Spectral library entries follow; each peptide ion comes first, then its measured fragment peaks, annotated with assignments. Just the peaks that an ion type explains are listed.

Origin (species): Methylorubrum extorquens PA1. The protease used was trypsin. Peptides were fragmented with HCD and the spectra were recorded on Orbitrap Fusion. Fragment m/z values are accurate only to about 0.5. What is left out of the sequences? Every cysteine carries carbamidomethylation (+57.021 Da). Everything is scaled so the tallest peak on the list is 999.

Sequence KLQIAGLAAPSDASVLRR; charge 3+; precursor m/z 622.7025
186.12 367 (b3++)
214.06 602 (a2)
313.26 247 (y2-H2O)
370.18 687 (b3)
571.92 453 (y11++)
583.35 226 (b12++ or a6)
617.09 278 (parent-H2O+++)
628.65 258 (y12++)
656.99 999 (y13++)
683.41 181 (y6-H2O or y14-H2O++)
692.38 461 (y14++)
724.65 250 (b7)
749.21 271 (y15++)
813.37 829 (y16++)
869.85 729 (y17++)
Confidence in the match: firm